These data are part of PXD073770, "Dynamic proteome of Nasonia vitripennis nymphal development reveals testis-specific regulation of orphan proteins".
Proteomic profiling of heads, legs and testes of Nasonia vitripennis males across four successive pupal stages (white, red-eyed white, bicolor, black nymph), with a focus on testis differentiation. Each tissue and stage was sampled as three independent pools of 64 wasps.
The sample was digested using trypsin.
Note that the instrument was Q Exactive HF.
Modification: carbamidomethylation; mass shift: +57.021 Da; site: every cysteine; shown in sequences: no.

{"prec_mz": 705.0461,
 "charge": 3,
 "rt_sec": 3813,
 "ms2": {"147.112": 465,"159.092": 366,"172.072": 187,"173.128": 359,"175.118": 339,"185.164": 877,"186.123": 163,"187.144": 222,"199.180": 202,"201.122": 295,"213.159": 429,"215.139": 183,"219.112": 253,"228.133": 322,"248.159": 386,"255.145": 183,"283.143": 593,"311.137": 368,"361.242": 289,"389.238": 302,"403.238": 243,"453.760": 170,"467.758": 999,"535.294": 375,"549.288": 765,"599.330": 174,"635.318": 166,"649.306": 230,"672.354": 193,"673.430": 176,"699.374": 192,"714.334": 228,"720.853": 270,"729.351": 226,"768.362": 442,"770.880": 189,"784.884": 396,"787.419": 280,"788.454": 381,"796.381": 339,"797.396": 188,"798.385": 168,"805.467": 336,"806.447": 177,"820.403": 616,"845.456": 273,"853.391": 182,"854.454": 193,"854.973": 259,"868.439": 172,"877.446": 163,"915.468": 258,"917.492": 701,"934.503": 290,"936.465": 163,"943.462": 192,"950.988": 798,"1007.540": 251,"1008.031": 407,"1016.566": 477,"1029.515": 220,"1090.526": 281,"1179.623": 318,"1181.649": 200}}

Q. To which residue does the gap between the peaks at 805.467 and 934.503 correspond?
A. With a residue mass of 129.043, glutamate (E) matches the gap of 129.036.

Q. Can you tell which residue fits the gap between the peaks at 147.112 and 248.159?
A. The residue matching the gap of 101.047 is threonine (T), residue mass 101.048.

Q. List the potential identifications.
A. VLADRLHEYVEDQALLTK
Confidence in the match: 0.99

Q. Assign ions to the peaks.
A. y1+ at 147.112, a2+ at 185.164, int(LT-CO) at 187.144, b2+ at 213.159, int(LT) at 215.139, y2+ at 248.159, y3+ at 361.242, b7++ at 403.238, b8++ at 467.758, b9++ at 549.288, y6+ at 673.430, parent-NH3+++ at 699.374, b12++ at 720.853, b13++ at 784.884, y7+ at 788.454, b7+ at 805.467, b14++ at 820.403, b15-NH3++ at 868.439, y15++ at 915.468, y8+ at 917.492, b8+ at 934.503, y16++ at 950.988, y17++ at 1007.540, y9+ at 1016.566, y10+ at 1179.623